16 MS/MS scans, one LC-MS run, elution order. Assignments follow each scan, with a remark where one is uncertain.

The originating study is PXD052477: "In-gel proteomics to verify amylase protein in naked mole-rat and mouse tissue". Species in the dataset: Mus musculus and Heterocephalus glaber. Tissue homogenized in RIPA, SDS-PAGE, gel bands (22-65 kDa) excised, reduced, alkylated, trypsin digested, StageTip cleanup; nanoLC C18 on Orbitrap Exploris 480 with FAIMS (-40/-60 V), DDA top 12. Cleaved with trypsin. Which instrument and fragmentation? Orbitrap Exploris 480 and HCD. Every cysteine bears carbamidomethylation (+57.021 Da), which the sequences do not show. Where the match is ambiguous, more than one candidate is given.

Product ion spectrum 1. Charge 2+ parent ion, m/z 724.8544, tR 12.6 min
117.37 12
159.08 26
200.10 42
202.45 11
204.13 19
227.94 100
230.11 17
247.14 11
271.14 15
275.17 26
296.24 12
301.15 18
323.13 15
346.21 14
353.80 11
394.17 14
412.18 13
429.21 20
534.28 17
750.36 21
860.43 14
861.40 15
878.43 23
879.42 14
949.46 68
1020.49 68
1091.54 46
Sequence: SAAQAAAQTN(+0.98)STAAGK
Certainty: high
Peak labels:
117.37 12 ?
159.08 26 b2
200.10 42 internal AQ
202.45 11 ?
204.13 19 y2
227.94 100 ?
230.11 17 b3
247.14 11 ?
271.14 15 internal AAQ
275.17 26 y3
296.24 12 ?
301.15 18 internal AQT
323.13 15 ?
346.21 14 y4
353.80 11 ?
394.17 14 ?
412.18 13 b5-NH3
429.21 20 b5
534.28 17 y6
750.36 21 y8
860.43 14 ?
861.40 15 y9-NH3
878.43 23 y9
879.42 14 ?
949.46 68 y10
1020.49 68 y11
1091.54 46 y12

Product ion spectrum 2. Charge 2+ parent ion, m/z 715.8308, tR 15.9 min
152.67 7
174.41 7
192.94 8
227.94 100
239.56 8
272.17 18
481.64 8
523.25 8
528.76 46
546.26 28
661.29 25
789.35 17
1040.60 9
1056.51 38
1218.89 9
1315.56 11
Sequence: ETGSPGLQN(+0.98)GEGQR
Certainty: fairly high
Peak labels:
152.67 7 ?
174.41 7 ?
192.94 8 ?
227.94 100 ?
239.56 8 ?
272.17 18 ?
481.64 8 ?
523.25 8 ?
528.76 46 y10++
546.26 28 y5
661.29 25 y6
789.35 17 y7
1040.60 9 ?
1056.51 38 y10
1218.89 9 ?
1315.56 11 ?

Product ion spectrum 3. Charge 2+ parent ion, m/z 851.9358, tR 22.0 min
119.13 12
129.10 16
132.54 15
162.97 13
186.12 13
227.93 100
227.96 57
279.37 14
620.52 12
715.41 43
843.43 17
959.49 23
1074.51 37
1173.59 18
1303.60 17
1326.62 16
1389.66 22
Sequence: KGKSEVDEN(+0.98)GAVEIAR
Certainty: fairly high
Peak labels:
119.13 12 ?
129.10 16 ?
132.54 15 ?
162.97 13 ?
186.12 13 b2
227.93 100 ?
227.96 57 ?
279.37 14 ?
620.52 12 ?
715.41 43 y7
843.43 17 prec-NH3++
959.49 23 y9
1074.51 37 y10
1173.59 18 y11
1303.60 17 ?
1326.62 16 b13-H2O
1389.66 22 y13

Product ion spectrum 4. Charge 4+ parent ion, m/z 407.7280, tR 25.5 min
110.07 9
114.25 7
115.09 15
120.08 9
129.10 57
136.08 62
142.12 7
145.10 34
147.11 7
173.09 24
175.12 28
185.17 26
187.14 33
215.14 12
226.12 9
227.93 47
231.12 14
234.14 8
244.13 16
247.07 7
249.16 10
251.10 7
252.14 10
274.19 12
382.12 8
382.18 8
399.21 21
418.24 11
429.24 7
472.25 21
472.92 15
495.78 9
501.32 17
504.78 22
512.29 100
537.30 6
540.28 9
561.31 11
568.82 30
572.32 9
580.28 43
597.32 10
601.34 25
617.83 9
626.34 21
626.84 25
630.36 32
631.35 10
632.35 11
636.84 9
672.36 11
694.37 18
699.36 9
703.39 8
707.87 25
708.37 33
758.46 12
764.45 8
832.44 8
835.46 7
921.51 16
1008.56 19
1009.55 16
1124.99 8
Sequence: VIYDKSYKENIVR picked at isotope +1
Certainty: high
Peak labels:
110.07 9 ?
114.25 7 ?
115.09 15 ?
120.08 9 ?
129.10 57 ?
136.08 62 imm Y
142.12 7 ?
145.10 34 ?
147.11 7 ?
173.09 24 ?
175.12 28 y1
185.17 26 a2
187.14 33 ?
215.14 12 ?
226.12 9 ?
227.93 47 ?
231.12 14 ?
234.14 8 ?
244.13 16 ?
247.07 7 ?
249.16 10 ?
251.10 7 ?
252.14 10 ?
274.19 12 y2
382.12 8 ?
382.18 8 ?
399.21 21 ?
418.24 11 ?
429.24 7 ?
472.25 21 y11+++
472.92 15 ?
495.78 9 y8-H2O++
501.32 17 y4
504.78 22 y8++
512.29 100 ?
537.30 6 ?
540.28 9 ?
561.31 11 ?
568.82 30 y9++
572.32 9 ?
580.28 43 ?
597.32 10 ?
601.34 25 b5-H2O
617.83 9 y10-NH3++
626.34 21 y10++
626.84 25 y10++ isotope
630.36 32 y5
631.35 10 ?
632.35 11 ?
636.84 9 ?
672.36 11 ?
694.37 18 ?
699.36 9 y11-NH3++
703.39 8 ?
707.87 25 y11++
708.37 33 y11++ isotope
758.46 12 y6
764.45 8 ?
832.44 8 ?
835.46 7 ?
921.51 16 y7
1008.56 19 y8
1009.55 16 ?
1124.99 8 ?

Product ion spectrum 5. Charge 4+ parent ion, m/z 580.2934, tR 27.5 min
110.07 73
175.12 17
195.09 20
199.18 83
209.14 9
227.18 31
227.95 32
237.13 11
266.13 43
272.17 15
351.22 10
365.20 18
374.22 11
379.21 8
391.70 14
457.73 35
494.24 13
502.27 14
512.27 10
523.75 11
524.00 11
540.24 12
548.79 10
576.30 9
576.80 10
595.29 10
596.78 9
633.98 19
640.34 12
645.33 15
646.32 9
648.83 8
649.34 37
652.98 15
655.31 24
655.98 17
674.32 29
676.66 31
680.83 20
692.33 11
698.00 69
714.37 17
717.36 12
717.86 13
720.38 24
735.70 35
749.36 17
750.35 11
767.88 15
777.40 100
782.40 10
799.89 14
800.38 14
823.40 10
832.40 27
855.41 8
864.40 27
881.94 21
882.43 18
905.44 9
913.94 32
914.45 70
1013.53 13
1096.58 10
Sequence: ILAGHVETHAEM(+15.99)VHGAFQAQR
Certainty: medium
Peak labels:
110.07 73 imm H
175.12 17 y1
195.09 20 internal GH
199.18 83 a2
209.14 9 internal HV-CO
227.18 31 b2
227.95 32 ?
237.13 11 internal HV
266.13 43 internal AGH
272.17 15 ?
351.22 10 ?
365.20 18 internal AGHV
374.22 11 y3
379.21 8 internal LAGH
391.70 14 ?
457.73 35 y8++
494.24 13 ?
502.27 14 y4
512.27 10 ?
523.75 11 y19++++
524.00 11 y19++++ isotope
540.24 12 ?
548.79 10 ?
576.30 9 ?
576.80 10 ?
595.29 10 ?
596.78 9 ?
633.98 19 ?
640.34 12 ?
645.33 15 ?
646.32 9 ?
648.83 8 y12-CH4SO++
649.34 37 y5
652.98 15 ?
655.31 24 y17+++
655.98 17 ?
674.32 29 y18+++
676.66 31 ?
680.83 20 y12++
692.33 11 ?
698.00 69 y19+++
714.37 17 ?
717.36 12 y13-CH4SO++
717.86 13 y13-CH4SO++ isotope
720.38 24 y6
735.70 35 y20+++
749.36 17 y13++
750.35 11 ?
767.88 15 ?
777.40 100 y7
782.40 10 ?
799.89 14 b15++
800.38 14 ?
823.40 10 ?
832.40 27 y15-CH4SO++
855.41 8 y15-H2O++
864.40 27 y15++
881.94 21 y16-CH4SO++
882.43 18 ?
905.44 9 y16-NH3++
913.94 32 y16++
914.45 70 y8
1013.53 13 y9
1096.58 10 ?

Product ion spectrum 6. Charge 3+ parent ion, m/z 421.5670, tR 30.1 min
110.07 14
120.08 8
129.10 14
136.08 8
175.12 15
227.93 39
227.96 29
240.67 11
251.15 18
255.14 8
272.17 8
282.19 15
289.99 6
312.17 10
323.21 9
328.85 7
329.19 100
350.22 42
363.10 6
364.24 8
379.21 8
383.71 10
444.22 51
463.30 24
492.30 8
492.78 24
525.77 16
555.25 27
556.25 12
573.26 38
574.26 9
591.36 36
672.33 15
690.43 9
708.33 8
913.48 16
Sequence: VIHIQVEN(+0.98)GPR
Certainty: high
Peak labels:
110.07 14 imm H
120.08 8 ?
129.10 14 ?
136.08 8 ?
175.12 15 y1
227.93 39 ?
227.96 29 ?
240.67 11 ?
251.15 18 internal IH
255.14 8 y2-NH3
272.17 8 y2
282.19 15 ?
289.99 6 ?
312.17 10 y3-NH3
323.21 9 ?
328.85 7 ?
329.19 100 y3
350.22 42 b3
363.10 6 ?
364.24 8 ?
379.21 8 internal HIQ
383.71 10 ?
444.22 51 y4
463.30 24 b4
492.30 8 ?
492.78 24 ?
525.77 16 y9++
555.25 27 y5-H2O
556.25 12 y5-NH3
573.26 38 y5
574.26 9 ?
591.36 36 b5
672.33 15 y6
690.43 9 b6
708.33 8 ?
913.48 16 y8

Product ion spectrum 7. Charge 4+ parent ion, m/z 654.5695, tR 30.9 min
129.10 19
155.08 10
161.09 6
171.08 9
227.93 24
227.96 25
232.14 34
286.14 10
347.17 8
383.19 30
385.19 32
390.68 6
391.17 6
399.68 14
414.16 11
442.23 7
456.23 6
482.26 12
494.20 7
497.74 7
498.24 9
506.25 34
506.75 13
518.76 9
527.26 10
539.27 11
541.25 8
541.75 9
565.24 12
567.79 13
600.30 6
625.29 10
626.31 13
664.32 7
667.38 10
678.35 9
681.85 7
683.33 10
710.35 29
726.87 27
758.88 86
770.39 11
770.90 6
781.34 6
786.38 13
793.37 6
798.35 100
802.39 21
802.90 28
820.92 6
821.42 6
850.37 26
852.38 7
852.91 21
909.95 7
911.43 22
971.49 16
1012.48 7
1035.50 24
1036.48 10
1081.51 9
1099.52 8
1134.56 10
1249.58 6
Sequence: NRNPGSGDLTSPGLDVGKGEVAM(+15.99)N(+0.98)GR
Certainty: high
Peak labels:
129.10 19 ?
155.08 10 internal PG
161.09 6 ?
171.08 9 ?
227.93 24 ?
227.96 25 ?
232.14 34 y2
286.14 10 internal GDL
347.17 8 y3
383.19 30 internal PGLD
385.19 32 b3
390.68 6 b8-H2O++
391.17 6 ?
399.68 14 b8++
414.16 11 internal PGSGD
442.23 7 ?
456.23 6 b9++
482.26 12 internal PGLDV
494.20 7 y4
497.74 7 b10-H2O++
498.24 9 ?
506.25 34 y15+++
506.75 13 b10++
518.76 9 ?
527.26 10 ?
539.27 11 b5
541.25 8 b11-H2O++
541.75 9 b11-NH3++
565.24 12 y5
567.79 13 y11++
600.30 6 ?
625.29 10 y12++
626.31 13 b6
664.32 7 y6
667.38 10 ?
678.35 9 y14-CH4SO++
681.85 7 y13++
683.33 10 b7
710.35 29 y14++
726.87 27 y15-CH4SO++
758.88 86 y15++
770.39 11 y16-CH4SO++
770.90 6 ?
781.34 6 b8-NH3
786.38 13 y8-CH4SO
793.37 6 y16-H2O++
798.35 100 b8
802.39 21 y16++
802.90 28 ?
820.92 6 ?
821.42 6 ?
850.37 26 y8
852.38 7 ?
852.91 21 y17++
909.95 7 ?
911.43 22 b9
971.49 16 y10-CH4SO
1012.48 7 b10
1035.50 24 y10
1036.48 10 ?
1081.51 9 b11-H2O
1099.52 8 b11
1134.56 10 y11
1249.58 6 y12

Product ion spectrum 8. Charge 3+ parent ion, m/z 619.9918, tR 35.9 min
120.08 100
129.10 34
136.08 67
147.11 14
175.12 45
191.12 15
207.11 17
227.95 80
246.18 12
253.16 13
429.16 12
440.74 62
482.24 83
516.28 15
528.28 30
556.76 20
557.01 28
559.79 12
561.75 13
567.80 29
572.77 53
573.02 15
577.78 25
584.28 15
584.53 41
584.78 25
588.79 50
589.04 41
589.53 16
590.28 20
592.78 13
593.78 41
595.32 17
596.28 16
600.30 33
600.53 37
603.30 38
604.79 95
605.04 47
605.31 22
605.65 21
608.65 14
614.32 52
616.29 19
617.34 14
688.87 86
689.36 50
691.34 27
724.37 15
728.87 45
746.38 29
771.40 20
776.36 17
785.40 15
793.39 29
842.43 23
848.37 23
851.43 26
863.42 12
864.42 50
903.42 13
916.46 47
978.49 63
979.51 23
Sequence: RN(-17.03)LDIERPTYTNLNR
Certainty: medium
Peak labels:
120.08 100 ?
129.10 34 ?
136.08 67 imm Y
147.11 14 ?
175.12 45 y1
191.12 15 ?
207.11 17 ?
227.95 80 ?
246.18 12 ?
253.16 13 ?
429.16 12 ?
440.74 62 b7++
482.24 83 b4
516.28 15 y4
528.28 30 ?
556.76 20 ?
557.01 28 ?
559.79 12 ?
561.75 13 ?
567.80 29 y9++
572.77 53 ?
573.02 15 ?
577.78 25 ?
584.28 15 ?
584.53 41 ?
584.78 25 ?
588.79 50 ?
589.04 41 ?
589.53 16 ?
590.28 20 ?
592.78 13 ?
593.78 41 ?
595.32 17 b5
596.28 16 ?
600.30 33 y5-NH3
600.53 37 ?
603.30 38 ?
604.79 95 ?
605.04 47 ?
605.31 22 ?
605.65 21 ?
608.65 14 ?
614.32 52 prec-NH3+++
616.29 19 ?
617.34 14 y5
688.87 86 y11++
689.36 50 ?
691.34 27 ?
724.37 15 b6
728.87 45 b12++
746.38 29 y12++
771.40 20 ?
776.36 17 ?
785.40 15 b13++
793.39 29 ?
842.43 23 b14++
848.37 23 ?
851.43 26 y14++
863.42 12 b7-NH3
864.42 50 y7-NH3
903.42 13 ?
916.46 47 ?
978.49 63 y8
979.51 23 ?

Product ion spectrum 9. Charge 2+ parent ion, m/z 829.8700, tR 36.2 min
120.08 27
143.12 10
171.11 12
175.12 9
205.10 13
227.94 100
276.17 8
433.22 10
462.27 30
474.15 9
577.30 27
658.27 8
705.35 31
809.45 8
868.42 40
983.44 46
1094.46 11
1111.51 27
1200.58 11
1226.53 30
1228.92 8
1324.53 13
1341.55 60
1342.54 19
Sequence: FGIDDQDYQN(+0.98)SVTR
Certainty: high
Peak labels:
120.08 27 imm F
143.12 10 internal GI-CO
171.11 12 internal GI
175.12 9 y1
205.10 13 b2
227.94 100 ?
276.17 8 y2
433.22 10 ?
462.27 30 y4
474.15 9 ?
577.30 27 y5
658.27 8 ?
705.35 31 y6
809.45 8 ?
868.42 40 y7
983.44 46 y8
1094.46 11 ?
1111.51 27 y9
1200.58 11 ?
1226.53 30 y10
1228.92 8 ?
1324.53 13 y11-NH3
1341.55 60 y11
1342.54 19 ?

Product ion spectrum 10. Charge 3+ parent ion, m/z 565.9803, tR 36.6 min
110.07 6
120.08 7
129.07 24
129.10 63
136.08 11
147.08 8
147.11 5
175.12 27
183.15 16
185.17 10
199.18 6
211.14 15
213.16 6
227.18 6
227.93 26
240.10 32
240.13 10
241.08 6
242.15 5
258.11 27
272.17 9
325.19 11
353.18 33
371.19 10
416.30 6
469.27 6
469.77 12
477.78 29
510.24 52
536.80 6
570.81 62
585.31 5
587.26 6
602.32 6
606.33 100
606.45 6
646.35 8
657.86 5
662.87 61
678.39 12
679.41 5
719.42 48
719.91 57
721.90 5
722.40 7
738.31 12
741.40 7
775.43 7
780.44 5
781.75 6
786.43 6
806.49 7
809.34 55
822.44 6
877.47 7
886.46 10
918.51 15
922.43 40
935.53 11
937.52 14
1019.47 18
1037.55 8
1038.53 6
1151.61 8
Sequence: EQLLAGEPVRAQLDR picked at isotope +1
Certainty: high
Peak labels:
110.07 6 ?
120.08 7 ?
129.07 24 internal AG
129.10 63 ?
136.08 11 ?
147.08 8 ?
147.11 5 ?
175.12 27 y1
183.15 16 ?
185.17 10 ?
199.18 6 internal LL-CO
211.14 15 ?
213.16 6 ?
227.18 6 internal LL
227.93 26 ?
240.10 32 b2-H2O
240.13 10 ?
241.08 6 b2-NH3
242.15 5 internal QL
258.11 27 b2
272.17 9 ?
325.19 11 ?
353.18 33 b3-H2O
371.19 10 b3
416.30 6 ?
469.27 6 y8-NH3++
469.77 12 y8-NH3++ isotope
477.78 29 y8++
510.24 52 ?
536.80 6 ?
570.81 62 y10++
585.31 5 ?
587.26 6 ?
602.32 6 y5
606.33 100 y11++
606.45 6 ?
646.35 8 ?
657.86 5 ?
662.87 61 y12++
678.39 12 ?
679.41 5 ?
719.42 48 y13++
719.91 57 y13++ isotope
721.90 5 ?
722.40 7 ?
738.31 12 ?
741.40 7 y6-NH3
775.43 7 ?
780.44 5 ?
781.75 6 ?
786.43 6 ?
806.49 7 ?
809.34 55 ?
822.44 6 ?
877.47 7 ?
886.46 10 ?
918.51 15 ?
922.43 40 ?
935.53 11 ?
937.52 14 y8-NH3
1019.47 18 ?
1037.55 8 ?
1038.53 6 ?
1151.61 8 ?

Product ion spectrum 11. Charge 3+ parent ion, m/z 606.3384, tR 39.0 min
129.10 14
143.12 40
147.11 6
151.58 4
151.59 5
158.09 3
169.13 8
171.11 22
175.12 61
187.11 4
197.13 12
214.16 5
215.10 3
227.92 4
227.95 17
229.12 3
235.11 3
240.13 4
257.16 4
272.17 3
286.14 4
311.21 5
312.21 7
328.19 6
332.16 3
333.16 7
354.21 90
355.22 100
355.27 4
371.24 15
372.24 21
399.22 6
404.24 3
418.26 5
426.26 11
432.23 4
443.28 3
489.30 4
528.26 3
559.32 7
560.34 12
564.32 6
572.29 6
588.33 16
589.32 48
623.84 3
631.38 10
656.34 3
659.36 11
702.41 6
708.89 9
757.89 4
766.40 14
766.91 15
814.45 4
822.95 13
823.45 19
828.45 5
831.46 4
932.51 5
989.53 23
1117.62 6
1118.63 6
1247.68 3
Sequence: AVLDVAEKGTEAAAATGIK picked at isotope +2
Certainty: high
Peak labels:
129.10 14 y1-H2O
143.12 40 a2
147.11 6 y1
151.58 4 ?
151.59 5 ?
158.09 3 ?
169.13 8 ?
171.11 22 b2
175.12 61 ?
187.11 4 ?
197.13 12 ?
214.16 5 ?
215.10 3 ?
227.92 4 ?
227.95 17 ?
229.12 3 ?
235.11 3 ?
240.13 4 ?
257.16 4 ?
272.17 3 ?
286.14 4 internal DVA
311.21 5 ?
312.21 7 ?
328.19 6 internal VLD
332.16 3 ?
333.16 7 ?
354.21 90 ?
355.22 100 ?
355.27 4 ?
371.24 15 ?
372.24 21 ?
399.22 6 b4
404.24 3 ?
418.26 5 y4
426.26 11 ?
432.23 4 ?
443.28 3 ?
489.30 4 y5
528.26 3 ?
559.32 7 y12++
560.34 12 y6
564.32 6 ?
572.29 6 ?
588.33 16 ?
589.32 48 ?
623.84 3 y13++
631.38 10 y7
656.34 3 ?
659.36 11 y14++
702.41 6 y8
708.89 9 y15++
757.89 4 y16-NH3++
766.40 14 y16++
766.91 15 y16++ isotope
814.45 4 ?
822.95 13 y17++
823.45 19 y17++ isotope
828.45 5 ?
831.46 4 y9
932.51 5 y10
989.53 23 y11
1117.62 6 y12
1118.63 6 y12 isotope
1247.68 3 ?

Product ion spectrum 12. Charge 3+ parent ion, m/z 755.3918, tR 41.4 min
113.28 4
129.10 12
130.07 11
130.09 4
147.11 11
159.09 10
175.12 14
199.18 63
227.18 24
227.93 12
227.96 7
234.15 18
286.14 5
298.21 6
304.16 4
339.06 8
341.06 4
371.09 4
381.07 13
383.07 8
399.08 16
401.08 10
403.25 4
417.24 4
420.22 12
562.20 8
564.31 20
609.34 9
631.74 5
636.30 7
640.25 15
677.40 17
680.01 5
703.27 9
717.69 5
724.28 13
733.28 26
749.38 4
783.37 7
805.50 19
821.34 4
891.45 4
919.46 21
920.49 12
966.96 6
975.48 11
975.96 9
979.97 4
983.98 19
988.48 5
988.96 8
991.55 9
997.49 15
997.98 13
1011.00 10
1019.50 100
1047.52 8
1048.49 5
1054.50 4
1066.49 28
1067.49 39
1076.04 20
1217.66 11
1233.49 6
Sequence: unassigned

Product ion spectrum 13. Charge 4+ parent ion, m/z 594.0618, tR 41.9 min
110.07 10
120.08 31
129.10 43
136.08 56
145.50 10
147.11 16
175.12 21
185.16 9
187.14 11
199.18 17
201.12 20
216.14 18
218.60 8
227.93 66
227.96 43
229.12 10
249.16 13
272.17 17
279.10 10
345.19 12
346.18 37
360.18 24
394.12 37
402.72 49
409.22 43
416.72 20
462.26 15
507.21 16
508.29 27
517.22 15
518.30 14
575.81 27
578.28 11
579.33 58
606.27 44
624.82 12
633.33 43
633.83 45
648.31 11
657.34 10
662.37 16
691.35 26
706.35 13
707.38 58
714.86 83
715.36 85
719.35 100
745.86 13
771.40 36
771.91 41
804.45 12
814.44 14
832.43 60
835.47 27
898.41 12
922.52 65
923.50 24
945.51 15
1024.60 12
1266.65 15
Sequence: DN(-17.03)GKHALIIYDDLSKQAVAYR
Certainty: medium
Peak labels:
110.07 10 imm H
120.08 31 ?
129.10 43 ?
136.08 56 imm Y
145.50 10 ?
147.11 16 ?
175.12 21 y1
185.16 9 ?
187.14 11 ?
199.18 17 ?
201.12 20 internal LS
216.14 18 internal SK
218.60 8 ?
227.93 66 ?
227.96 43 ?
229.12 10 internal DL
249.16 13 ?
272.17 17 ?
279.10 10 ?
345.19 12 ?
346.18 37 ?
360.18 24 b7++
394.12 37 internal YDD
402.72 49 ?
409.22 43 y3
416.72 20 b8++
462.26 15 ?
507.21 16 ?
508.29 27 y4
517.22 15 b5-H2O
518.30 14 y9++
575.81 27 y10++
578.28 11 ?
579.33 58 y5
606.27 44 b6
624.82 12 y11-NH3++
633.33 43 y11++
633.83 45 y11++ isotope
648.31 11 ?
657.34 10 ?
662.37 16 ?
691.35 26 a7
706.35 13 y12-NH3++
707.38 58 y6
714.86 83 y12++
715.36 85 y12++ isotope
719.35 100 b7
745.86 13 ?
771.40 36 y13++
771.91 41 y13++ isotope
804.45 12 ?
814.44 14 ?
832.43 60 b8
835.47 27 y7
898.41 12 ?
922.52 65 y8
923.50 24 ?
945.51 15 b9
1024.60 12 ?
1266.65 15 ?

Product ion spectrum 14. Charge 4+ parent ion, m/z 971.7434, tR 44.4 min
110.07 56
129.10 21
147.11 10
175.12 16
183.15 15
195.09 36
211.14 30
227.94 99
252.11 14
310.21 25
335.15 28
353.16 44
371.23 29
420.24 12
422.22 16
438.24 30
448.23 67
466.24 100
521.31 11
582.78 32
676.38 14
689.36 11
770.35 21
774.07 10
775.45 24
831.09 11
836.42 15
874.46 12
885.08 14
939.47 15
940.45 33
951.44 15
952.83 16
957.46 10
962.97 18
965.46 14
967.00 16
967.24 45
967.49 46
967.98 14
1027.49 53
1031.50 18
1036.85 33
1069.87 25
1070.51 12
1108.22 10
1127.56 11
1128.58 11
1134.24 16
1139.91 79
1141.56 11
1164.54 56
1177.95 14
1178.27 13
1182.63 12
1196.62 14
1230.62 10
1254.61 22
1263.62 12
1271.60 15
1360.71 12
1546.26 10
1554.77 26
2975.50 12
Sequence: HGGTIPIVPTAEFQDRISGASEKDIVHSGLAYTMER picked at isotope +1
Certainty: fairly high
Peak labels:
110.07 56 imm H
129.10 21 ?
147.11 10 ?
175.12 16 y1
183.15 15 internal IP-CO
195.09 36 b2
211.14 30 internal IP
227.94 99 ?
252.11 14 b3
310.21 25 internal PIV
335.15 28 b4-H2O
353.16 44 b4
371.23 29 ?
420.24 12 ?
422.22 16 ?
438.24 30 a5
448.23 67 b5-H2O
466.24 100 b5
521.31 11 ?
582.78 32 y10++
676.38 14 b7
689.36 11 ?
770.35 21 y6
774.07 10 y21+++
775.45 24 b8
831.09 11 ?
836.42 15 b24+++
874.46 12 ?
885.08 14 ?
939.47 15 ?
940.45 33 y8
951.44 15 ?
952.83 16 b27+++
957.46 10 ?
962.97 18 ?
965.46 14 ?
967.00 16 prec-H2O++++
967.24 45 prec-NH3++++
967.49 46 prec-NH3++++ isotope
967.98 14 ?
1027.49 53 y9
1031.50 18 ?
1036.85 33 y28+++
1069.87 25 y29+++
1070.51 12 ?
1108.22 10 ?
1127.56 11 ?
1128.58 11 ?
1134.24 16 ?
1139.91 79 y31+++
1141.56 11 ?
1164.54 56 y10
1177.95 14 ?
1178.27 13 ?
1182.63 12 ?
1196.62 14 b23++
1230.62 10 ?
1254.61 22 ?
1263.62 12 y11
1271.60 15 ?
1360.71 12 ?
1546.26 10 y28-NH3++
1554.77 26 y28++
2975.50 12 ?

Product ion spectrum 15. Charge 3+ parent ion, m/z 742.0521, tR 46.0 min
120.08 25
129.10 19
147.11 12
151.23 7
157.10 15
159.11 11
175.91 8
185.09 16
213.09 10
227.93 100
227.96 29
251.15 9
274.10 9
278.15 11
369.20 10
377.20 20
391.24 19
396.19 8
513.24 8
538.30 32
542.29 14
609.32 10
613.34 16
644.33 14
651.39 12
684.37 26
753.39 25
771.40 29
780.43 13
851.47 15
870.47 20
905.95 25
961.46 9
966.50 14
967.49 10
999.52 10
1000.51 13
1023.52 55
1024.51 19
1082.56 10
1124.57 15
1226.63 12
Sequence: KN(+0.98)GQLAASVETTGDAELFLMK
Certainty: fairly high
Peak labels:
120.08 25 imm F
129.10 19 y1-H2O
147.11 12 y1
151.23 7 ?
157.10 15 ?
159.11 11 ?
175.91 8 ?
185.09 16 ?
213.09 10 ?
227.93 100 ?
227.96 29 ?
251.15 9 ?
274.10 9 internal TGD
278.15 11 y2
369.20 10 ?
377.20 20 b8-H2O++
391.24 19 y3
396.19 8 ?
513.24 8 ?
538.30 32 y4
542.29 14 b5
609.32 10 ?
613.34 16 b6
644.33 14 ?
651.39 12 y5
684.37 26 b7
753.39 25 b8-H2O
771.40 29 b8
780.43 13 y6
851.47 15 y7
870.47 20 b9
905.95 25 ?
961.46 9 ?
966.50 14 y8
967.49 10 ?
999.52 10 b10
1000.51 13 b10 isotope
1023.52 55 y9
1024.51 19 ?
1082.56 10 b11-H2O
1124.57 15 y10
1226.63 12 ?

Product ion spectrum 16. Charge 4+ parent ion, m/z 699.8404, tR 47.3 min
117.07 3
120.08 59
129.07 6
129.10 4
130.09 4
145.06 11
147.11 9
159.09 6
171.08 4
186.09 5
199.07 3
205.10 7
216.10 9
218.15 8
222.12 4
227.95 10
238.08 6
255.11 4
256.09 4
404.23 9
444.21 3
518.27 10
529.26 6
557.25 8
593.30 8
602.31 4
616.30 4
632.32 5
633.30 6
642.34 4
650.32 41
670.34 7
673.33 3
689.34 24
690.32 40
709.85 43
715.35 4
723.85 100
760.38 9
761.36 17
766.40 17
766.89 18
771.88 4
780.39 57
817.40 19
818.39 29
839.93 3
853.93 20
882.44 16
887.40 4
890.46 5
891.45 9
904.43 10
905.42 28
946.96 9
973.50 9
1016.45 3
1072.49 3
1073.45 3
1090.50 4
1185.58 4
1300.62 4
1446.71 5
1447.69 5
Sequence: SGAFGHLFRPDNFIFGQSGAGN(+0.98)NWAK
Certainty: medium
Competing matches: SGAFGHLFRPDNFIFGQ(+0.98)SGAGNNWAK (very low); SGAFGHLFRPDNFIFGQSGAGNN(+0.98)WAK (very low)
Peak labels for the leading candidate:
117.07 3 a2
120.08 59 imm F
129.07 6 internal GA
129.10 4 y1-H2O
130.09 4 y1-NH3
145.06 11 b2
147.11 9 y1
159.09 6 imm W
171.08 4 ?
186.09 5 internal GQ
199.07 3 ?
205.10 7 internal FG
216.10 9 b3
218.15 8 y2
222.12 4 ?
227.95 10 ?
238.08 6 ?
255.11 4 ?
256.09 4 ?
404.23 9 y3
444.21 3 y9-H2O++
518.27 10 y4
529.26 6 a6
557.25 8 b6
593.30 8 b11++
602.31 4 ?
616.30 4 ?
632.32 5 ?
633.30 6 y5
642.34 4 ?
650.32 41 b12++
670.34 7 ?
673.33 3 ?
689.34 24 ?
690.32 40 y6
709.85 43 ?
715.35 4 ?
723.85 100 b13++
760.38 9 ?
761.36 17 y7
766.40 17 ?
766.89 18 ?
771.88 4 b14-NH3++
780.39 57 b14++
817.40 19 b8
818.39 29 y8
839.93 3 ?
853.93 20 b15++
882.44 16 b16++
887.40 4 y9-H2O
890.46 5 ?
891.45 9 ?
904.43 10 ?
905.42 28 y9
946.96 9 ?
973.50 9 b9
1016.45 3 y10-NH3
1072.49 3 y11-H2O
1073.45 3 ?
1090.50 4 y11
1185.58 4 b11
1300.62 4 ?
1446.71 5 ?
1447.69 5 ?